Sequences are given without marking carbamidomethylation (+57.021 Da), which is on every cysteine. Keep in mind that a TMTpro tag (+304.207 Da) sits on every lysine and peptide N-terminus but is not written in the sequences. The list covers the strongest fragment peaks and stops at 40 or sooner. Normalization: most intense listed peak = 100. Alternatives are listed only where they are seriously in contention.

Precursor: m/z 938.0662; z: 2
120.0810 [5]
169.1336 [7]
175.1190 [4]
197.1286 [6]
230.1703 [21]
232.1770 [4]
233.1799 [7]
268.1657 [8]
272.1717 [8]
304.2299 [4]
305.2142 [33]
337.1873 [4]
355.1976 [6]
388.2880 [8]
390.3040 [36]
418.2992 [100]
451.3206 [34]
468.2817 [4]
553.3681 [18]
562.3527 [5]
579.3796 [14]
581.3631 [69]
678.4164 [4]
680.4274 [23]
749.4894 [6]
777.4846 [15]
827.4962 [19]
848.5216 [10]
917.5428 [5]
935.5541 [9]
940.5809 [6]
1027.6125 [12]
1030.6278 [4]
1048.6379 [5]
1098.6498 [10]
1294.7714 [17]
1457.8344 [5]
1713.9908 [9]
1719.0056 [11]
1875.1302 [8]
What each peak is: y1 451.3206, y2 579.3796, y3 680.4274, y4 827.4962, y5 940.5809, y6 1027.6125, y7 1098.6498, y9 1294.7714, y10 1457.8344, b1 418.2992, b2 581.3631, b3 678.4164, b4 777.4846, b5 848.5216, b6 935.5541, b7 1048.6379, y2-NH3 562.3527, b6-H2O 917.5428, b7-H2O 1030.6278, a1 390.3040, a2 553.3681, a4 749.4894, precursor 1875.1302, int. PV-CO 169.1336, int. PV 197.1286, int. PVA 268.1657, int. PVAS 355.1976, int. PVASL 468.2817, Imm-F 120.0810, tag ion 305.2142
Sequence: LYPVASLFTQK (confidence 0.99)
Mods: only the fixed ones | Formula: C77[13C]14H145N15[15N]4O22 | Theoretical neutral mass: 1874.1163 Da | Precursor error: +0.8 ppm | Share of listed intensity explained: 86% | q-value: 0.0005 | Protein: Pyruvate dehydrogenase phosphatase regulatory subunit, mitochondrial (PDPR, Q8NCN5) | Residues: 855-865 | Stretches of unproven order: none

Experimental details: The material is from Homo sapiens. The digesting enzyme was trypsin. Acquisition instrument: Q Exactive HF-X. Fragment m/z values are singly charged equivalents where a charge could be assigned, and as recorded otherwise.